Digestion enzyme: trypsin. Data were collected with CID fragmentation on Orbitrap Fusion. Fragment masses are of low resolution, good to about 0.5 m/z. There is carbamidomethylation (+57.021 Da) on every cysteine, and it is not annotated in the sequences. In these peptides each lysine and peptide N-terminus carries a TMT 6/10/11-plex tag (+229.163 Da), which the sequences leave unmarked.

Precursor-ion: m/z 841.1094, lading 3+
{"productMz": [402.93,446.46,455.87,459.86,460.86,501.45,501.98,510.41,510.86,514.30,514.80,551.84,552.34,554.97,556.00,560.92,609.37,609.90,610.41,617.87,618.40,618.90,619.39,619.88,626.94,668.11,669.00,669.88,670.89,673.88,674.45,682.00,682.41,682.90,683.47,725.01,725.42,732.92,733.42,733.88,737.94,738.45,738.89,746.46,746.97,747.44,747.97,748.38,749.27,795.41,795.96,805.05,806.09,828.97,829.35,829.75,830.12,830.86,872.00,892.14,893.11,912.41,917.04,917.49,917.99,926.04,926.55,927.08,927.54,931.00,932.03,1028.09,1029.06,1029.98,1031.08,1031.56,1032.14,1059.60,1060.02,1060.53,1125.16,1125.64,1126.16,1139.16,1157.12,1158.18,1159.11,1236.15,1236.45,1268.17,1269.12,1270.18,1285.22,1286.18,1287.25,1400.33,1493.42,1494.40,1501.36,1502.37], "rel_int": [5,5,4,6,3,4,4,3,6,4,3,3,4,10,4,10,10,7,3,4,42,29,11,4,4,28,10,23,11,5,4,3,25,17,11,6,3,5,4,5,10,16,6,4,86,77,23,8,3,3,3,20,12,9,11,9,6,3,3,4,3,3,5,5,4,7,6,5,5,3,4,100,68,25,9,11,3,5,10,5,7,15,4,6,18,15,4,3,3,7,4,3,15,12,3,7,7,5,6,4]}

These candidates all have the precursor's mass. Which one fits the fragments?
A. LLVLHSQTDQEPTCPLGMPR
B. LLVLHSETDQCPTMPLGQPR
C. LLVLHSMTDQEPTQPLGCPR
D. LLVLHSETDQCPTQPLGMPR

(A)
A count of matched b and y ions gives 29 for A, 11 for B, 12 for C and 16 for D.

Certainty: 99%
Assignments:
455.87  b2
459.86  y4
554.97  b3 or y5-H2O
560.92  b8 2+
618.40  y16 3+ or b9 2+
668.11  b4
669.00  b4 iso1
669.88  y6
670.89  y6 iso1
682.41  b10 2+
746.97  b11 2+
892.14  b6
931.00  y8
1028.09  y9
1029.06  y9 iso1
1031.56  b16 2+
1060.02  b17 2+
1125.64  b18 2+
1157.12  y10
1158.18  y10 iso1
1236.45  b9
1285.22  y11
1286.18  y11 iso1
1400.33  y12
1493.42  b11
1494.40  b11 iso1
1501.36  y13
1502.37  y13 iso1